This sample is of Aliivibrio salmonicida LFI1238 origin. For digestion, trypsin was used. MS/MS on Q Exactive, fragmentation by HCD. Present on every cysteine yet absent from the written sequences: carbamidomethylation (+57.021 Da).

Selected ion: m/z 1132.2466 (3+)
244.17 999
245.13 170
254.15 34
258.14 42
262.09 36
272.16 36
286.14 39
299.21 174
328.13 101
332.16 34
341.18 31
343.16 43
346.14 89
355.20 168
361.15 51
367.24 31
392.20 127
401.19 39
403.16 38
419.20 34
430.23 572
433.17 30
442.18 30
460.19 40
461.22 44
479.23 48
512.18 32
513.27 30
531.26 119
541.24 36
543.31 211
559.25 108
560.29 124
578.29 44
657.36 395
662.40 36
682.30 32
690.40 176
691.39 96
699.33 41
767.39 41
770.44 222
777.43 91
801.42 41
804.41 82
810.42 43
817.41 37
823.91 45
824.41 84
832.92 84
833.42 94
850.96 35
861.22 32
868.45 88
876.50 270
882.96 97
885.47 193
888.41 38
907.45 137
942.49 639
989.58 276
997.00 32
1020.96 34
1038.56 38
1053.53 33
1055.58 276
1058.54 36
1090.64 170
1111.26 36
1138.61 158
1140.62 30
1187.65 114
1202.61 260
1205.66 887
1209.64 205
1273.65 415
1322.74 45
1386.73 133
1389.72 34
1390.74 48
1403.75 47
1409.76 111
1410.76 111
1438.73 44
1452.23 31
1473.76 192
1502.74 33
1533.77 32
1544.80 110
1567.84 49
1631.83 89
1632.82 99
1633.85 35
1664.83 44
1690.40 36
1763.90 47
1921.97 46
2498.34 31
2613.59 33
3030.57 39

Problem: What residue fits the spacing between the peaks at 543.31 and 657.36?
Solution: That is a gap of 114.05, so it matches asparagine (N) (residue mass 114.04).

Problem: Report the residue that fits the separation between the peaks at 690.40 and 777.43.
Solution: The spacing comes out at 87.03. That corresponds to serine (S), residue mass 87.03.

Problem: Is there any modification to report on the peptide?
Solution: Yes, it carries oxidation on M14 and oxidation on M23.

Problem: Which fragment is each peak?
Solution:
mz,ion
244.17,y2
245.13,internal-PF
258.14,internal-VSA
262.09,internal-M(ox)GG
272.16,y5(2+)
286.14,internal-LGD
299.21,b3
328.13,internal-PTM(ox)-H2O
332.16,internal-LAM(ox)
343.16,internal-DIN
346.14,internal-PTM(ox)
355.20,y3-H2O
361.15,internal-M(ox)GGV
392.20,internal-PFF
403.16,internal-PTM(ox)G
419.20,internal-SLAM(ox)
430.23,y4
433.17,internal-M(ox)LGD
460.19,internal-PTM(ox)GG
479.23,internal-PFFS
543.31,y5
559.25,internal-PTM(ox)GGV
578.29,internal-PFFSV
657.36,y6
662.40,a6
690.40,b6
767.39,b14-NH3(2+)
770.44,y7
777.43,b7
804.41,b15(2+)
823.91,b16-H2O(2+)
824.41,b16-NH3(2+)
832.92,b16(2+)
833.42,b16(2+) 13C
876.50,b8
885.47,y8
942.49,y9
989.58,b9
1055.58,y10
1090.64,b10
1138.61,y11-CH4SO
1187.65,b11-H2O
1202.61,y11
1205.66,b11
1209.64,y12-CH4SO
1273.65,y12
1322.74,y13-CH4SO
1386.73,y13
1403.75,b13
1409.76,y14-CH4SO
1410.76,y14-CH4SO 13C
1473.76,y14
1533.77,b14-NH3
1544.80,y15
1567.84,y16-CH4SO
1631.83,y16
1632.82,y16 13C
1664.83,b16
1763.90,b17
1921.97,b19

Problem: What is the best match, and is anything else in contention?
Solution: KGLPFFSVLTDPTM(ox)GGVSASLAM(ox)LGDINIGEPK
Assignment confidence: firm, 99%

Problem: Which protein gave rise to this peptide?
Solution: Acetyl-coenzyme A carboxylase carboxyl transferase subunit beta (accD, B6EIW7), residues 192 to 224.

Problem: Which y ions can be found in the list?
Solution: y2, y4, y5, y6, y7, y8, y9, y10, y11, y12, y13, y14, y15 and y16.

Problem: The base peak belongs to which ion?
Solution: That peak, m/z 244.17, is y2: the last 2 residues (PK), charge 1+.

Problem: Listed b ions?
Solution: b3, b6, b7, b8, b9, b10, b11, b13, b15, b16, b17 and b19.